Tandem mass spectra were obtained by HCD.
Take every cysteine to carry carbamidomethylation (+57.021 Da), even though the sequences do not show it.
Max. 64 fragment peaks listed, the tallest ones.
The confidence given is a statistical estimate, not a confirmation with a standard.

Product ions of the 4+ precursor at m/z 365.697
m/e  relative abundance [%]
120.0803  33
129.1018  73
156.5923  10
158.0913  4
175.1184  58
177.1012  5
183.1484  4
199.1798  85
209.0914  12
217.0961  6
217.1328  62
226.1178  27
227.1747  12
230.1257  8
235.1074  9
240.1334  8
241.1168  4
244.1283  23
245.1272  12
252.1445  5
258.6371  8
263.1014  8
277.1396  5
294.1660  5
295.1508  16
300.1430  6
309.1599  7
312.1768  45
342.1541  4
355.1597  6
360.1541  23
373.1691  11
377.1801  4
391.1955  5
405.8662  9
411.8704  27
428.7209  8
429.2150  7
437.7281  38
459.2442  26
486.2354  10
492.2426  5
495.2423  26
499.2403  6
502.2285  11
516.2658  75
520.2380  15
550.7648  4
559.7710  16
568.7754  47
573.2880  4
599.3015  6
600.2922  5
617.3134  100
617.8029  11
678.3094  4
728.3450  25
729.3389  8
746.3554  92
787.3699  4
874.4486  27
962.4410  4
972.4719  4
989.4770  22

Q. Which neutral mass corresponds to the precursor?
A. In daltons, 1458.759, from (m/z − 1.00728) × 4.

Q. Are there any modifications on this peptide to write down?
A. Negative.

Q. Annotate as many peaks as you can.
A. 175.12 -> y1 +R | 312.18 -> y2 +H | 156.59 -> y2^2 | 459.24 -> y3 +F | 230.13 -> y3^2 | 516.27 -> y4 +G | 258.64 -> y4^2 | 617.31 -> y5 +T | 309.16 -> y5^2 | 746.36 -> y6 +E | 874.45 -> y7 +K | 437.73 -> y7^2 | 989.48 -> y8 +D | 495.24 -> y8^2 | 568.78 -> y9^2 +F | 411.87 -> y10^3 +P | 227.17 -> b2 +IL | 158.09 -> y1-17 | 294.17 -> y2-18 | 295.15 -> y2-17 | 499.24 -> y4-17 | 599.30 -> y5-18 | 600.29 -> y5-17 | 728.35 -> y6-18 | 428.72 -> y7-18^2 | 429.22 -> y7-17^2 | 486.24 -> y8-18^2 | 559.77 -> y9-18^2 | 199.18 -> a2 | 217.13 -> int(PF-28) | 235.11 -> int(FD-28) | 244.13 -> int(DK) | 245.13 -> int(PF) | 263.10 -> int(FD) | 342.15 -> int(GFH) | 355.16 -> int(DKE-18) | 360.15 -> int(PFD) | 373.17 -> int(DKE) | 391.20 -> int(FDK) | 520.24 -> int(FDKE) | 120.08 -> immonium F

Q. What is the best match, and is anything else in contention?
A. {"ILPFDKETGFHR": "high, 99%"}

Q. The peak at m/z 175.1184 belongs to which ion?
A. mz=175.1184; ion=y1; description=the last residue (R), charge 1+

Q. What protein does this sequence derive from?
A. SRA stem-loop-interacting RNA-binding protein, mitochondrial (SLIRP, Q9GZT3), residues 49 to 60.

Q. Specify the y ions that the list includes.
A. y1, y2, y3, y4, y5, y6, y7, y8, y9 and y10.